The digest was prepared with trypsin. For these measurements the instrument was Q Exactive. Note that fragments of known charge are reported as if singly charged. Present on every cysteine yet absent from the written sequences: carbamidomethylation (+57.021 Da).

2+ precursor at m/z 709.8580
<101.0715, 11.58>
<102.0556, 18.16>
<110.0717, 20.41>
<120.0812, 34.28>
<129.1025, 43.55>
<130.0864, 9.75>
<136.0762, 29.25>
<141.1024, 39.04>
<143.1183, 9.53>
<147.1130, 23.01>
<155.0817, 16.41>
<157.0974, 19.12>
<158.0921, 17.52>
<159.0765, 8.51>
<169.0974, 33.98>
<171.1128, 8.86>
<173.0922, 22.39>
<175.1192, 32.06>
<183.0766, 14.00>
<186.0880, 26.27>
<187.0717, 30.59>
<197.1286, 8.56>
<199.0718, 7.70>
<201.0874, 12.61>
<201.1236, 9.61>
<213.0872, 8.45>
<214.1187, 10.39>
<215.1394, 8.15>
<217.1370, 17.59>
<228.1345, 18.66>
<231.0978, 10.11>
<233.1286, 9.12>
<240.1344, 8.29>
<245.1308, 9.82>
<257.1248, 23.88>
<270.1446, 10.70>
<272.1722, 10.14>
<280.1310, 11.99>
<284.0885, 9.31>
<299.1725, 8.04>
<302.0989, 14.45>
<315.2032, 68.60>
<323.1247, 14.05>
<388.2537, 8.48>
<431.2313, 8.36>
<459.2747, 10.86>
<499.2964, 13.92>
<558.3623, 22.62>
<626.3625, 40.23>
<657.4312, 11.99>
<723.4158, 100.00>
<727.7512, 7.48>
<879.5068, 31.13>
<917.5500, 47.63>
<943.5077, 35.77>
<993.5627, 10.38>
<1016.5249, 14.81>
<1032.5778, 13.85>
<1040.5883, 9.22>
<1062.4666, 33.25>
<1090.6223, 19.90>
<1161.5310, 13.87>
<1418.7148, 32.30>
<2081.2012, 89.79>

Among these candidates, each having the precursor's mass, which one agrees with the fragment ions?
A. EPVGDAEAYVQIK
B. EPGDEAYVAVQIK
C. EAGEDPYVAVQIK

(C)
Matched fragment ions of the b and y series: 2 for A, 4 for B and 8 for C.

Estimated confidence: 0.90
Peak assignments: immonium Q (101.0715) | a1 (102.0556) | y1-H2O (129.1025) | y1-NH3 (130.0864) | immonium Y (136.0762) | y1 (147.1130) | a2 (173.0922) | b2-H2O (183.0766) | b2 (201.0874) | y3 (388.2537) | y8++ (459.2747) | y5 (558.3623) | y6 (657.4312) | y8 (917.5500) | y9 (1032.5778) | parent (1418.7148)